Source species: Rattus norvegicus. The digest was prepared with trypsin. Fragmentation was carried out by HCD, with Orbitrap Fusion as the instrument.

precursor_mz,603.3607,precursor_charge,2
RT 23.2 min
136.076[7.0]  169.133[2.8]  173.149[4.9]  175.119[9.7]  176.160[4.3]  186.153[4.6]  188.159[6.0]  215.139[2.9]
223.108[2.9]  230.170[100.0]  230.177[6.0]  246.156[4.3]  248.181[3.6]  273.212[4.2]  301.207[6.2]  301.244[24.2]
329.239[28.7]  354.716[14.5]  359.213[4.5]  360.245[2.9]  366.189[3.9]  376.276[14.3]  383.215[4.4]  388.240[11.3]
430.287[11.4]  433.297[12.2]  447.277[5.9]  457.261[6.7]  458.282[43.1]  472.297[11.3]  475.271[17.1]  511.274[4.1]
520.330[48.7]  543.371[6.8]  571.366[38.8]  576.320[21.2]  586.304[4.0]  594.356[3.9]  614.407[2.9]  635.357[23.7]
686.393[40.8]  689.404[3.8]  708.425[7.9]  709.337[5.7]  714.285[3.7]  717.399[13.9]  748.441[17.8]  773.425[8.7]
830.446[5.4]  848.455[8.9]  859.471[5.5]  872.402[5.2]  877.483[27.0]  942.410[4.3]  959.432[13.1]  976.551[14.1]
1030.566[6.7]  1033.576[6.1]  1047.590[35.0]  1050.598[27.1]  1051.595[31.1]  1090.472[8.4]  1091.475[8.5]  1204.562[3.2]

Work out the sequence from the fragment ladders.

The precursor ion at m/z 603.3607 carries charge 2+, so its neutral mass is 1204.707 Da.

With water plus a proton (19.018) as the starting point, the y ladder from the C-terminus reads:
y1 376.276: +357.258 = K(+229.16)
y2 433.297: +57.021 = G
y3 520.330: +87.033 = S
y4 635.357: +115.027 = D
y5 748.441: +113.084 = L/I
y6 877.483: +129.042 = E
From the last y ion to the whole peptide (MH+): 328.23 = V with the terminal +229.16

Beginning at a proton (1.007), read the b ions from the N-terminus:
b1 329.239: +328.232 = V with the terminal +229.16
b2 458.282: +129.043 = E
b3 571.366: +113.084 = L/I
b4 686.393: +115.027 = D
b5 773.425: +87.032 = S
b6 830.446: +57.021 = G
Spacing between the final b ion and MH+ minus water: 357.26 = K(+229.16)

The peptide comes out as (tmt)-VEIDSGK(tmt), calculated mass 1204.707 Da. Note that the steps do not separate L from I.

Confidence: very high
Matched peaks: 376.276 = y1+ | 433.297 = y2+ | 520.330 = y3+ | 635.357 = y4+ | 748.441 = y5+ | 877.483 = y6+ | 329.239 = b1+ | 458.282 = b2+ | 571.366 = b3+ | 686.393 = b4+ | 773.425 = b5+ | 830.446 = b6+ | 859.471 = y6-H2O+ | 301.244 = a1+ | 430.287 = a2+ | 543.371 = a3+ | 594.356 = precursor-H2O++ | 230.170 = tag ion